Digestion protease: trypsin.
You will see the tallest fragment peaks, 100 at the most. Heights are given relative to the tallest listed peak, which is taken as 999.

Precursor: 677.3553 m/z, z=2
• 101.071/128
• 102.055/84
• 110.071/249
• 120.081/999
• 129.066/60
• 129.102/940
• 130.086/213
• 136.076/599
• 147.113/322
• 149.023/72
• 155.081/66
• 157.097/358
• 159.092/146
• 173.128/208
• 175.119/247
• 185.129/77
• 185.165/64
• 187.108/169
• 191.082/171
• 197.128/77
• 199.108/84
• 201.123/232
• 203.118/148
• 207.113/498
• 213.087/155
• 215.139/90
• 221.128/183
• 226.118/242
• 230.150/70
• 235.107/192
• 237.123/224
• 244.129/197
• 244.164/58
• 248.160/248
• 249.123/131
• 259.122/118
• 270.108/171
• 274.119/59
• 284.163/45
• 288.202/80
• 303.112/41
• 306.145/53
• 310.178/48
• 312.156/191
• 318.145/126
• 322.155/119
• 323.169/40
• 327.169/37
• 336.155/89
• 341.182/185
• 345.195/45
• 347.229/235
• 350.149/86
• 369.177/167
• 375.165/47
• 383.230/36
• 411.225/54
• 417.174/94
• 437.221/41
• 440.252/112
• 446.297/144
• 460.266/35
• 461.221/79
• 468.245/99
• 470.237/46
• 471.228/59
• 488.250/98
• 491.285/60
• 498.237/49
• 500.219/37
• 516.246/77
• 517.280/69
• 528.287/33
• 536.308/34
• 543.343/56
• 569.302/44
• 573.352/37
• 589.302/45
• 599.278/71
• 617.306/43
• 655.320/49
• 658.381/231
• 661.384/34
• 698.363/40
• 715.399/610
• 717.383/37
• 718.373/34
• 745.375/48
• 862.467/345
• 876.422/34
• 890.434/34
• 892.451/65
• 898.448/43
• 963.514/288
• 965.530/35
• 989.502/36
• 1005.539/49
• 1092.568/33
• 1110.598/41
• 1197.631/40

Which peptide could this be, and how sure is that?
GVSFTFGPDVVTK 0.99

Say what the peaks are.
F immonium (120.081), a2 (129.102), y1-NH3 (130.086), y1 (147.113), internal GP (155.081), b2 (157.097), internal VT-CO (173.128), internal VS (187.108), internal VT (201.123), internal SF-CO (207.113), internal PD (213.087), internal FT-CO (221.128), b3-H2O (226.118), y2-H2O (230.150), internal SF (235.107), b3 (244.129), y2 (248.160), internal FT (249.123), internal GPD (270.108), internal TFG (306.145), internal PDV (312.156), internal SFT-H2O (318.145), internal SFT (336.155), y3 (347.229), internal GPDV (369.177), internal PDVV (411.225), internal FGPD (417.174), y4 (446.297), y6 (658.381), y7 (715.399), y8 (862.467), y9 (963.514), y10-H2O (1092.568)

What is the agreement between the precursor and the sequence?
m/z calculated: 677.3561. Resulting error: -1.2 ppm.

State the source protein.
Serine/threonine-protein phosphatase (G4V7P4), residues 220 to 232.

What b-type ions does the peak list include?
b2 and b3.